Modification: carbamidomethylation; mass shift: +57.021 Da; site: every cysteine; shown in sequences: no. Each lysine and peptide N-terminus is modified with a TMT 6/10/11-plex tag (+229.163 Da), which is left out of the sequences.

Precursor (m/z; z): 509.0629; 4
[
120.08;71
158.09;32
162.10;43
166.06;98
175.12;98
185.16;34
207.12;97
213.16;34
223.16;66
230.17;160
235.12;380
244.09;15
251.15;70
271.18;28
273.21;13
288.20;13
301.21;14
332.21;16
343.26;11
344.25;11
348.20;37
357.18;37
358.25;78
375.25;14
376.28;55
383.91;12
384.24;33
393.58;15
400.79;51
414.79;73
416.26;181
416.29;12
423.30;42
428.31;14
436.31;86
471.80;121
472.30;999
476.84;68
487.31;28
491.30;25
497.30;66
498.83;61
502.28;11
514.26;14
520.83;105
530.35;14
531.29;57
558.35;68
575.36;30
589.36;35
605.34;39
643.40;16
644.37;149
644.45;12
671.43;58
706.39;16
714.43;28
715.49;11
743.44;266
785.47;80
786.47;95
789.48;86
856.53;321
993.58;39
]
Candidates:
#1 AGKLDPHLVLDQLR (prob. 99%)
Mods: only the fixed ones
Share of listed intensity explained: 71%
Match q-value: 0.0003
Residues the ladder does not order: G2-K3
Labelled peaks:
175.12 → y1
288.20 → y2
416.26 → y3
531.29 → y4
644.37 → y5
743.44 → y6
856.53 → y7
993.58 → y8
497.30 → y8^2+
301.21 → b1
715.49 → b3
358.25 → b3^2+
414.79 → b4^2+
472.30 → b5^2+
520.83 → b6^2+
589.36 → b7^2+
158.09 → y1-NH3
271.18 → y2-NH3
514.26 → y4-NH3
273.21 → a1
185.16 → internal LV-CO
207.12 → internal PH-CO
213.16 → internal LV
223.16 → internal HL-CO
235.12 → internal PH
244.09 → internal DQ
251.15 → internal HL
348.20 → internal PHL
357.18 → internal LDQ
643.40 → internal GKLD
230.17 → tag ion

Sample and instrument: The sample material stems from Homo sapiens. Conditions of this sample: material: lung tissue; clinical group: never-smoker lung adenocarcinoma without EGFR or ALK alteration; extract: tryptic peptides, high-pH reversed-phase fraction, global proteome; fraction: 12. Digestion was done with trypsin. For these measurements the instrument was Q Exactive and fragmentation was done by HCD.